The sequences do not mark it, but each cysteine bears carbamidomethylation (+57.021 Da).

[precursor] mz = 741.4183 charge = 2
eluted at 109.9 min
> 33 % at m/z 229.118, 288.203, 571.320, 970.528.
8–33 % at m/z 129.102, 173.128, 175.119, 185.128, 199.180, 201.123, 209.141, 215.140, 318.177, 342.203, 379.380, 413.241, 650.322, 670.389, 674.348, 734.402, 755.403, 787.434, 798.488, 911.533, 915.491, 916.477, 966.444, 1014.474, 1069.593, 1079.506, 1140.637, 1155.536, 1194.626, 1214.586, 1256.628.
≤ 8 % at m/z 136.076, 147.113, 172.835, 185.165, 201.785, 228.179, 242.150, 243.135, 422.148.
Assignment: VEIAVGDKVPADIR
Probability: 99%
Runners-up: nothing close
PTMs: none | Calculated monoisotopic mass: 1480.8249 Da | Precursor error: -2.0 ppm | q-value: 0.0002 | Residues whose order the peaks leave open: V1-E2, G6-D7, P10-D12
Peak labels: {"175.119": "y_1", "288.203": "y_2", "571.320": "y_5", "670.389": "y_6", "798.488": "y_7", "970.528": "y_9", "1069.593": "y_10", "1140.637": "y_11", "229.118": "b_2", "342.203": "b_3", "413.241": "b_4", "911.533": "b_9", "1194.626": "b_12", "201.123": "a_2", "185.128": "int(IA)", "215.140": "int(EI-CO)", "243.135": "int(EI)"}

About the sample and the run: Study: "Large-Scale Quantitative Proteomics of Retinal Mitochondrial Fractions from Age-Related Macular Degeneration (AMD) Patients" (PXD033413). The sample derives from Homo sapiens. Digestion: trypsin. The peptides were measured on Orbitrap Fusion Lumos.